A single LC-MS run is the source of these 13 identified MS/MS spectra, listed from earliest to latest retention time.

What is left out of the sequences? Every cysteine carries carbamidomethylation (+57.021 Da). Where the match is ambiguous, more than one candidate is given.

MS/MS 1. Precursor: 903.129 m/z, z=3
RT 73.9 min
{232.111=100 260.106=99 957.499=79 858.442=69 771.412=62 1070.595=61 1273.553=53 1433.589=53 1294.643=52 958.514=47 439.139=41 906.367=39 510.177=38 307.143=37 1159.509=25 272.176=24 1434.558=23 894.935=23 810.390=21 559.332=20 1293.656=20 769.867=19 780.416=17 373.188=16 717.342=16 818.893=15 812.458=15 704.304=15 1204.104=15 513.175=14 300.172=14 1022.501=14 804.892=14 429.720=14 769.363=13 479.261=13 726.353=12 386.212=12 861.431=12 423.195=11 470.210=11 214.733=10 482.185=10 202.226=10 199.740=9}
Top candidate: WIKENVHDWQNSVIVSPDAGGAKR at M+1 90%
Explained peaks: 272.176 = a2, 300.172 = b2, 386.212 = y8^2+, 429.720 = y9^2+, 479.261 = y10^2+, 559.332 = y6, 717.342 = b11-NH3^2+, 769.363 = b12^2+, 769.867 = b12^2+ isotope, 771.412 = y8, 810.390 = b13-NH3^2+, 818.893 = b13^2+, 858.442 = y9, 957.499 = y10, 1022.501 = b8, 1070.595 = y11, 1204.104 = y22^2+

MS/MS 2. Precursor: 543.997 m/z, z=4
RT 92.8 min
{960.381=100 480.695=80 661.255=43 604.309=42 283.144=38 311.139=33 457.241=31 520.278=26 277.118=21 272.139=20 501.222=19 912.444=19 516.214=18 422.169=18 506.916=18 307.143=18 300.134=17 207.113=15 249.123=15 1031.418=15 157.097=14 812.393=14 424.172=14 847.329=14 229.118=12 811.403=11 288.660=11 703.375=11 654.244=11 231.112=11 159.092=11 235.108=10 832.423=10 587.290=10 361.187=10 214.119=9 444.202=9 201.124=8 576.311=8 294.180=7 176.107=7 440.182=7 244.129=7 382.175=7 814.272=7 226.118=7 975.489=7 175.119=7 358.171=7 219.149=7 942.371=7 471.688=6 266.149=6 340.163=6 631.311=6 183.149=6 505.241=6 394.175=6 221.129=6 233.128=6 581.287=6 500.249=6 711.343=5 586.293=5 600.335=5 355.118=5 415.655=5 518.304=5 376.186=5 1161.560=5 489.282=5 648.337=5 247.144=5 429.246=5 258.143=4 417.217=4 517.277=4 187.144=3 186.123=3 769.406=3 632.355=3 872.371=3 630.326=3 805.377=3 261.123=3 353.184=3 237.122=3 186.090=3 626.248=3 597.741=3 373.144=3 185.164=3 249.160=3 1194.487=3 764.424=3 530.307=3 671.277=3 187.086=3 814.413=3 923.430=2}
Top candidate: DKNVFVEFYAP[Oxidation]WCGHCK 90%
Explained peaks: 159.092 = imm W, 186.123 = internal-NV-CO, 201.124 = internal-VE-CO, 207.113 = internal-YA-CO, 214.119 = internal-NV, 219.149 = internal-VF-CO, 226.118 = b2-H2O, 229.118 = internal-VE, 235.108 = internal-YA, 244.129 = b2, 247.144 = internal-VF, 249.123 = internal-EF-CO, 272.139 = internal-P[Oxidation]W-CO, 277.118 = internal-EF, 283.144 = internal-FY-CO, 300.134 = internal-P[Oxidation]W, 307.143 = y2, 311.139 = internal-FY, 340.163 = b3-H2O, 355.118 = internal-CGH, 358.171 = b3, 361.187 = internal-NVF, 376.186 = internal-FVE, 382.175 = internal-FYA, 415.655 = y6-NH3^2+, 422.169 = internal-EFY-H2O, 424.172 = y6^2+, 429.246 = a4, 440.182 = internal-EFY, 444.202 = y3, 457.241 = b4, 480.695 = y7^2+, 489.282 = internal-KNVF, 501.222 = y4, 516.214 = y8^2+, 576.311 = a5, 586.293 = b5-H2O, 587.290 = b5-NH3, 597.741 = y9^2+, 604.309 = b5, 654.244 = internal-P[Oxidation]WCGH, 661.255 = y5, 671.277 = y10^2+, 703.375 = b6, 814.272 = internal-P[Oxidation]WCGHC, 814.413 = b7-H2O, 832.423 = b7, 847.329 = y6, 960.381 = y7, 1031.418 = y8, 1194.487 = y9

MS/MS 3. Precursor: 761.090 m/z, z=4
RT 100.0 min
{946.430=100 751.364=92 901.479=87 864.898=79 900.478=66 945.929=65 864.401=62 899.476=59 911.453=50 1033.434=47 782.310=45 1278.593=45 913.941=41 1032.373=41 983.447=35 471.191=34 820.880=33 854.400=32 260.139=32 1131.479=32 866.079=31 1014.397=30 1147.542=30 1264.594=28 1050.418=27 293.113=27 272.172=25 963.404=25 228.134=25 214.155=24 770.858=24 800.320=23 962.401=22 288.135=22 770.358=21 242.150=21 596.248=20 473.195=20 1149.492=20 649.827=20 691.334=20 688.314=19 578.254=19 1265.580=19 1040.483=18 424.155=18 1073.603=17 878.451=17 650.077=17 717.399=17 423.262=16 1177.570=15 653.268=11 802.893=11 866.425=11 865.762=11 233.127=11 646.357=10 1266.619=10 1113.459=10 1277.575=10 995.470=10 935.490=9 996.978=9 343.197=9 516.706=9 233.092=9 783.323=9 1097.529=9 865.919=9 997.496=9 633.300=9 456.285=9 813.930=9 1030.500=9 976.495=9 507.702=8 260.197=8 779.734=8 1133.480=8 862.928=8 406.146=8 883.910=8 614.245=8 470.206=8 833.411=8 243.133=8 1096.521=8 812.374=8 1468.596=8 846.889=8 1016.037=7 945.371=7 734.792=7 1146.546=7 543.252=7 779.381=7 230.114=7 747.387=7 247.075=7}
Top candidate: ESPHYGEYSVYSTFQSHEPEFDYLK at M+2 99%
Explained peaks: 260.197 = y2, 423.262 = y3, 473.195 = b8-H2O^2+, 516.706 = b9-H2O^2+, 596.248 = b5-H2O, 614.245 = b5, 653.268 = b6-H2O, 688.314 = y11-NH3^2+, 770.358 = y12^2+, 770.858 = y12^2+ isotope, 782.310 = b7-H2O, 800.320 = b7, 812.374 = y13-NH3^2+, 820.880 = y13^2+, 864.401 = y14^2+, 864.898 = y14^2+ isotope, 911.453 = y7, 945.371 = b8-H2O, 945.929 = y15^2+, 946.430 = y15^2+ isotope, 995.470 = y16^2+, 1040.483 = y8, 1050.418 = b9, 1113.459 = b19^2+, 1131.479 = b10-H2O, 1149.492 = b10, 1177.570 = y9, 1264.594 = y10

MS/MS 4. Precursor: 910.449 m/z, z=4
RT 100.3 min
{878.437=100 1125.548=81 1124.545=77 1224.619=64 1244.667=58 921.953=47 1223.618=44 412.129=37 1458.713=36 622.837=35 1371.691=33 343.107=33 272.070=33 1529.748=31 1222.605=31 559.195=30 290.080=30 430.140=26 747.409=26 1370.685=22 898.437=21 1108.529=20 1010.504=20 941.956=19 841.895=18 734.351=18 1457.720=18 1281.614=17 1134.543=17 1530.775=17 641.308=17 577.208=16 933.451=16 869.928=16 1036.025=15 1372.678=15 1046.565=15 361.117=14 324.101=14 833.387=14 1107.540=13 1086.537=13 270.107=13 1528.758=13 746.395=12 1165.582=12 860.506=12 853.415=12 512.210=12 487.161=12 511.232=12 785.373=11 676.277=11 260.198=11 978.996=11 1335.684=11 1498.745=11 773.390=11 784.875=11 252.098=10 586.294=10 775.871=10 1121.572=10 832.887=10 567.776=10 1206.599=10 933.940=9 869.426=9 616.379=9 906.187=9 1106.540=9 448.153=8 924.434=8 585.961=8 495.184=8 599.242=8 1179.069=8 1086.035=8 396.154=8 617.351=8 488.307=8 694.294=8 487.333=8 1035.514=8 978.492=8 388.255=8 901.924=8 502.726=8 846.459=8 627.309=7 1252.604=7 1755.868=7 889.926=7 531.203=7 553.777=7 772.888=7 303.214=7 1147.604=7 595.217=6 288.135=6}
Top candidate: FNGGGHLNHSIFWTNLSPNGGGEPTGELMEAIKR at M+1 99%
Explained peaks: 303.214 = y2, 487.333 = y4, 502.726 = b10-NH3^2+, 511.232 = b10^2+, 512.210 = internal-PNGGGE, 567.776 = b11^2+, 585.961 = y17^3+, 586.294 = y17^3+ isotope, 616.379 = y5, 622.837 = y11^2+, 641.308 = b12^2+, 734.351 = b13^2+, 747.409 = y6, 772.888 = y15^2+, 773.390 = y15^2+ isotope, 775.871 = b14-H2O^2+, 784.875 = b14^2+, 785.373 = b14^2+ isotope, 832.887 = b15-H2O^2+, 833.387 = b15-NH3^2+, 841.895 = b15^2+, 860.506 = y7, 869.426 = y17-H2O^2+, 869.928 = y17-NH3^2+, 878.437 = y17^2+, 889.926 = b16-NH3^2+, 898.437 = b16^2+, 921.953 = y18^2+, 933.451 = b17-NH3^2+, 941.956 = b17^2+, 978.492 = y19^2+, 978.996 = y19^2+ isotope, 1035.514 = y20^2+, 1046.565 = y9, 1086.035 = y21^2+, 1086.537 = y21^2+ isotope, 1134.543 = b11, 1147.604 = y10, 1179.069 = y22^2+, 1244.667 = y11, 1252.604 = y23^2+, 1281.614 = b12, 1755.868 = y17

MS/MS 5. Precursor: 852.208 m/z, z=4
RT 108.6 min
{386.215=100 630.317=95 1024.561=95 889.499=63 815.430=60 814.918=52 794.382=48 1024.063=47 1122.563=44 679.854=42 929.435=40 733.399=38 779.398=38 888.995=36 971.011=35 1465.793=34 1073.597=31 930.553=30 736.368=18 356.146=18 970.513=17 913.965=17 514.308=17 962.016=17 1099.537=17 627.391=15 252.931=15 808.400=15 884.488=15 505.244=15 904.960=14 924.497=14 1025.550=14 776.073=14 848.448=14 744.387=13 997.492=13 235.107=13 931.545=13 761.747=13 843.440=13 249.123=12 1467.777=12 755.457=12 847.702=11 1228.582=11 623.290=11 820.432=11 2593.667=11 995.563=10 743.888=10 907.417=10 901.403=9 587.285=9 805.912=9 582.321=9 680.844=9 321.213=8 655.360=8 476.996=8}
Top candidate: KGHAAGGPFDAIHVGAAAPTLPEELLEQLKPGGR at M+1 90%
Explained peaks: 356.146 = internal-PEE, 386.215 = y4, 505.244 = b11^2+, 514.308 = y5, 627.391 = y6, 630.317 = b13^2+, 679.854 = b14^2+, 733.399 = y13^2+, 743.888 = b16^2+, 744.387 = b16^2+ isotope, 755.457 = y7, 761.747 = y22^3+, 779.398 = b17^2+, 805.912 = b18-H2O^2+, 814.918 = b18^2+, 847.702 = parent-NH3^4+, 884.488 = y8, 888.995 = y16^2+, 889.499 = y16^2+ isotope, 904.960 = b20-H2O^2+, 913.965 = b20^2+, 924.497 = y17^2+, 962.016 = b21-NH3^2+, 970.513 = b21^2+, 971.011 = b21^2+ isotope, 995.563 = y19^2+, 1024.063 = y20^2+, 1024.561 = y20^2+ isotope, 1073.597 = y21^2+, 1122.563 = b12, 1465.793 = y13

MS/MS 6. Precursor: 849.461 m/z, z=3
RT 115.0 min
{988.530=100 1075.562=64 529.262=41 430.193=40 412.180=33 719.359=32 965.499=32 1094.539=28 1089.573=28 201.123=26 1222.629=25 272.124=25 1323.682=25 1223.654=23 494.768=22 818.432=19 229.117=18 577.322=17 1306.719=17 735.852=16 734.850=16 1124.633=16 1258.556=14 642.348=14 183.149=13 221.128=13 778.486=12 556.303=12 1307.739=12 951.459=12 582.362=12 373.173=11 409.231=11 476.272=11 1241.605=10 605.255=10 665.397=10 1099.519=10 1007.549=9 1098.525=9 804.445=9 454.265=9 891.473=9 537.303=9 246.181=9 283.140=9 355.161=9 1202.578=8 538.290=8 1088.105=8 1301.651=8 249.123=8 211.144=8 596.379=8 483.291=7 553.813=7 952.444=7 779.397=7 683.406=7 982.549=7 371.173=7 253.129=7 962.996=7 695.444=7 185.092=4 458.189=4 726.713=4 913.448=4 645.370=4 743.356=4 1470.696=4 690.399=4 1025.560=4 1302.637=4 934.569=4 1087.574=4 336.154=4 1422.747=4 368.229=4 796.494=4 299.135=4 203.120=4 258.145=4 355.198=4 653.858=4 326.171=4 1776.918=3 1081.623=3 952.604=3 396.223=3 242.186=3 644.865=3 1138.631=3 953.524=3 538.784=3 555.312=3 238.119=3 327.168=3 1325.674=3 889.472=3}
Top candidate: [Carbamyl]-VETGVLKPGTVVTFSPSNITTEVK 90%
Explained peaks: 185.092 = internal-SP, 201.123 = internal-TV, 221.128 = internal-TF-CO, 229.117 = internal-EV, 242.186 = internal-LK, 246.181 = y2, 249.123 = internal-TF, 258.145 = internal-TGV, 272.124 = b2, 299.135 = internal-PSN, 336.154 = internal-TFS, 355.161 = b3-H2O, 355.198 = internal-PGTV, 373.173 = b3, 412.180 = b4-H2O, 430.193 = b4, 454.265 = internal-PGTVV, 476.272 = y4, 494.768 = y9^2+, 529.262 = b5, 538.290 = y10^2+, 553.813 = b11-H2O^2+, 555.312 = internal-PGTVVT, 577.322 = y5, 642.348 = b6, 690.399 = y6, 804.445 = y7, 891.473 = y8, 988.530 = y9, 1007.549 = b10-H2O, 1025.560 = b10, 1075.562 = y10, 1124.633 = b11, 1222.629 = y11, 1323.682 = y12, 1422.747 = y13

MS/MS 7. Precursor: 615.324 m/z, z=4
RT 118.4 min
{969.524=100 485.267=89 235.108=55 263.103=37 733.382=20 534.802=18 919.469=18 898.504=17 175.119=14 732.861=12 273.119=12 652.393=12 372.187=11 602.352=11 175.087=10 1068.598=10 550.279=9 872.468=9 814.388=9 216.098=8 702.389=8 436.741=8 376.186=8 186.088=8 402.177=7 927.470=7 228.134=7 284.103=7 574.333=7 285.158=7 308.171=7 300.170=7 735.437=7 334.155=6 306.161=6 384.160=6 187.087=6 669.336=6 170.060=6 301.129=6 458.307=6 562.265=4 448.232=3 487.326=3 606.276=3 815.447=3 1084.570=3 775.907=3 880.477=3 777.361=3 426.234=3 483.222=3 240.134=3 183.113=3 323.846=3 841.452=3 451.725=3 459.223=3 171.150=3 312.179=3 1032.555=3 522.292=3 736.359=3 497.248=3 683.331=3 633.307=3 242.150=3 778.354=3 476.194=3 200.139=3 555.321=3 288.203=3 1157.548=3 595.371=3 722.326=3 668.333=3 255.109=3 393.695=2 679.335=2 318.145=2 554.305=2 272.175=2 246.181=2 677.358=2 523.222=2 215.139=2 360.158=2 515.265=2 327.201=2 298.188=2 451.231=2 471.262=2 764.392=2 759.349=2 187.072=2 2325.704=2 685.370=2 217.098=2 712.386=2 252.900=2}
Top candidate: DFIWNTLQSGQVVPGYGHAVLR at M+1 90% or DFIWNTLQSGQ[Deamidated]VVPGYGHAVLR 5%
Either deamidation, or the instrument picked a heavier isotope.
Explained peaks (top candidate): 175.119 = y1, 186.088 = internal-GQ, 200.139 = internal-QV-CO, 215.139 = internal-TL, 216.098 = internal-NT, 217.098 = internal-NT isotope, 228.134 = internal-QV, 235.108 = a2, 242.150 = internal-LQ, 255.109 = internal-QSG-H2O, 263.103 = b2, 272.175 = internal-IW-CO, 273.119 = internal-QSG, 285.158 = internal-GQV, 288.203 = y2, 298.188 = y5^2+, 300.170 = internal-IW, 301.129 = internal-WN, 308.171 = internal-HAV, 318.145 = internal-PGY, 323.846 = y9^3+, 327.201 = internal-QVV, 372.187 = internal-SGQV, 376.186 = b3, 402.177 = internal-WNT, 436.741 = y8^2+, 458.307 = y4, 485.267 = y9^2+, 515.265 = internal-IWNT, 534.802 = y10^2+, 562.265 = b4, 595.371 = y5, 652.393 = y6, 759.349 = b6-H2O, 775.907 = y15-NH3^2+, 777.361 = b6, 815.447 = y7, 872.468 = y8, 969.524 = y9, 1032.555 = y19-H2O^2+, 1068.598 = y10

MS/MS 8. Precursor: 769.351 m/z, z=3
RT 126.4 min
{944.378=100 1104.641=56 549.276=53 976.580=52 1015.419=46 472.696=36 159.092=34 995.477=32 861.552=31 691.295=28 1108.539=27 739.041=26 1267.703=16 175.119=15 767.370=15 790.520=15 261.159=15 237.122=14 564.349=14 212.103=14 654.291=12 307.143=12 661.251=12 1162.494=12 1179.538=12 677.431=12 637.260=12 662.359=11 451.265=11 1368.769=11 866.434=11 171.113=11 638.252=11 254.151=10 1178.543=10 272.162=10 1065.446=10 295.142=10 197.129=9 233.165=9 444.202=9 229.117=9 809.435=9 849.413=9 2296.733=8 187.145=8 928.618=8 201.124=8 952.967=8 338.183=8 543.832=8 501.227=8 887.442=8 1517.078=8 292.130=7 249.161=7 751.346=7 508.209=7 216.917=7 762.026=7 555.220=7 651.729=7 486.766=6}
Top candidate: NPDNNVLVEFFAPWCGHCK at M+2 99%
Explained peaks: 159.092 = imm W, 212.103 = b2, 307.143 = y2, 444.202 = y3, 472.696 = y7^2+, 501.227 = y4, 508.209 = y8^2+, 555.220 = b5, 637.260 = b6-NH3, 638.252 = internal-PWCGH, 654.291 = b6, 661.251 = y5, 767.370 = b7, 849.413 = b8-NH3, 866.434 = b8, 944.378 = y7, 995.477 = b9, 1015.419 = y8, 1162.494 = y9

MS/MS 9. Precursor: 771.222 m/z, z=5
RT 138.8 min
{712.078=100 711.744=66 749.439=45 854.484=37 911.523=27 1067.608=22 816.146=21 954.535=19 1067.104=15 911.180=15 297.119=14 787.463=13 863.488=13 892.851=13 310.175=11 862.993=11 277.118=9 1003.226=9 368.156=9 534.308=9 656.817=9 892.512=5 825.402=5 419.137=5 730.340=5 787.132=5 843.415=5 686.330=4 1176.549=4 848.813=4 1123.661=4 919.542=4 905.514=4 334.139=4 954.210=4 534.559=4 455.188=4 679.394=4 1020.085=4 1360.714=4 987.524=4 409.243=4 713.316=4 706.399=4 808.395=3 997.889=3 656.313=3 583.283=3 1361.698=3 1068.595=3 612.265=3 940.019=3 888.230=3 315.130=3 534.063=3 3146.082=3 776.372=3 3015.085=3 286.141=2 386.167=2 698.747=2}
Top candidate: EANASGVTLFEGLDSILPPSRPSGLPLRLPLQDVYK at M+2 90%
Explained peaks: 277.118 = internal-FE, 286.141 = internal-GLD, 297.119 = b3-H2O, 310.175 = y2, 315.130 = b3, 334.139 = internal-FEG, 368.156 = b4-H2O, 386.167 = b4, 409.243 = y3, 455.188 = b5-H2O, 612.265 = b7-NH3, 679.394 = y18^3+, 711.744 = y19^3+, 712.078 = y19^3+ isotope, 713.316 = b8-NH3, 730.340 = b8, 749.439 = y20^3+, 787.132 = y21^3+, 787.463 = y21^3+ isotope, 816.146 = y22^3+, 825.402 = b9-H2O, 843.415 = b9, 854.484 = y23^3+, 911.180 = y25^3+, 954.210 = y26^3+, 1003.226 = y27^3+, 1067.104 = y19^2+, 1067.608 = y19^2+ isotope, 1123.661 = y20^2+, 1176.549 = b12

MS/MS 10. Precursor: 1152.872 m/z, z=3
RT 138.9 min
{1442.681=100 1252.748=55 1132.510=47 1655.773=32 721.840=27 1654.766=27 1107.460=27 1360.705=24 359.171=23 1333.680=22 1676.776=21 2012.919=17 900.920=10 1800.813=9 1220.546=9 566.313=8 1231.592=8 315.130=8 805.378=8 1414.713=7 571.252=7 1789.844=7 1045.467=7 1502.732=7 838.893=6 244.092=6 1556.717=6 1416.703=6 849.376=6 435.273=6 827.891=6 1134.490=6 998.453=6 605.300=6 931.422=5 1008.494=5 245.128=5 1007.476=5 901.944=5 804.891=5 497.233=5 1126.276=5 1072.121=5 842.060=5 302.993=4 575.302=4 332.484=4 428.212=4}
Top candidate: YPLCIRPFYTMPDPFNPNVSNSYDMFIR at M+2 90%
Explained peaks: 245.128 = internal-PF, 359.171 = internal-PFN, 435.273 = y3, 566.313 = y4, 571.252 = internal-PDPFN, 721.840 = b11^2+, 827.891 = b13^2+, 900.920 = y15^2+, 931.422 = y7, 998.453 = b16-NH3^2+, 1045.467 = y8, 1132.510 = y9, 1231.592 = y10, 1442.681 = b11, 1556.717 = y13, 1654.766 = b13, 1655.773 = b13 isotope, 1800.813 = y15, 2012.919 = b16

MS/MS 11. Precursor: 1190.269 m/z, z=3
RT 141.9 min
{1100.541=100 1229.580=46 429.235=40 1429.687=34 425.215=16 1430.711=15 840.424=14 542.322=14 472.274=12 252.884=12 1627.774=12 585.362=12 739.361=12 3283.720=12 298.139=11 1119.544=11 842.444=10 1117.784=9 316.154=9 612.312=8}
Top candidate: N[Deamidated]SLLIAPMPTASTAQILGNNESIEPYTSNIYSR at M+2 90%
Explained peaks: 298.139 = b3-H2O, 316.154 = b3, 425.215 = y3, 429.235 = b4, 542.322 = b5, 840.424 = y7, 1100.541 = y9, 1229.580 = y10, 1429.687 = y12

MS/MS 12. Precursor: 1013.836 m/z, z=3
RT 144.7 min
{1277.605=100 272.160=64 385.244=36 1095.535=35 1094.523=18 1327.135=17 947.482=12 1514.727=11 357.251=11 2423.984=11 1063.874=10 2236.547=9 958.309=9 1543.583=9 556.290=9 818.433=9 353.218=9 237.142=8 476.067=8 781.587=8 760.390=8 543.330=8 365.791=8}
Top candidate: SLAIVPPERDNYPAFCIFEYVYFAR at M+2 90%
Explained peaks: 272.160 = b3, 357.251 = a4, 385.244 = b4, 556.290 = y4, 818.433 = y6, 1094.523 = y8, 1095.535 = y8 isotope, 1277.605 = y20^2+, 1327.135 = y21^2+, 1514.727 = y11

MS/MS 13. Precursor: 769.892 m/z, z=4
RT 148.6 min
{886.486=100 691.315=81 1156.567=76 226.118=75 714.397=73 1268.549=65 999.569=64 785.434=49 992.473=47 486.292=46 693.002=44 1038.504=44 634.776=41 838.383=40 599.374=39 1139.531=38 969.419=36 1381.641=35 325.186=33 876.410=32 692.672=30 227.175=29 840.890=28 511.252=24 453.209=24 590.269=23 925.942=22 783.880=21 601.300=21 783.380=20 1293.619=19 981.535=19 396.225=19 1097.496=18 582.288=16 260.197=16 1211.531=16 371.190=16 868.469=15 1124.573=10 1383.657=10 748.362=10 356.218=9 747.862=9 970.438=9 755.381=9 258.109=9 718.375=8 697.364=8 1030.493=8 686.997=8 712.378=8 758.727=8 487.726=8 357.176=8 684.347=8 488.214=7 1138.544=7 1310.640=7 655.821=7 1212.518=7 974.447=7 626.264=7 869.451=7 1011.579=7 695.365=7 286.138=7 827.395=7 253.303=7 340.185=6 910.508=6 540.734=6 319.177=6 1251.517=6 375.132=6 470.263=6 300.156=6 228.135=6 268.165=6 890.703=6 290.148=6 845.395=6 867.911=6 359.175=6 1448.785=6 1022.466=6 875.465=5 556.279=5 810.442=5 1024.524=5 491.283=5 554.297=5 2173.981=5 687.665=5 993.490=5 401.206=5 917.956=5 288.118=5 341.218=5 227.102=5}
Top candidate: LLEMNLLTAPQVADAILGNQMFTHYDR at M+2 99%
Explained peaks: 226.118 = internal-PQ, 227.175 = b2, 228.135 = internal-NL, 258.109 = internal-ADA, 286.138 = internal-VAD, 290.148 = y2, 300.156 = internal-DAI, 325.186 = internal-PQV, 341.218 = internal-NLL, 356.218 = b3, 357.176 = internal-VADA, 359.175 = internal-MNL, 371.190 = internal-ADAI, 375.132 = internal-EMN, 396.225 = internal-APQV, 453.209 = y3, 488.214 = internal-LEMN, 511.252 = internal-PQVAD, 540.734 = y8-NH3^2+, 582.288 = internal-PQVADA, 590.269 = y4, 601.300 = b5, 626.264 = y10-NH3^2+, 634.776 = y10^2+, 691.315 = y5, 692.672 = y18^3+, 693.002 = y18^3+ isotope, 697.364 = b6-NH3, 714.397 = b6, 747.862 = y12^2+, 748.362 = y12^2+ isotope, 783.380 = y13^2+, 783.880 = y13^2+ isotope, 810.442 = b7-NH3, 838.383 = y6, 840.890 = y14^2+, 867.911 = y15-NH3^2+, 876.410 = y15^2+, 910.508 = b8-H2O, 925.942 = y16^2+, 969.419 = y7, 981.535 = b9-H2O, 999.569 = b9, 1038.504 = y18^2+, 1097.496 = y8, 1211.531 = y9, 1251.517 = y10-NH3, 1268.549 = y10, 1381.641 = y11

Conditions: Derived from Nematostella vectensis. Protease used: trypsin. Setup: Q Exactive, HCD.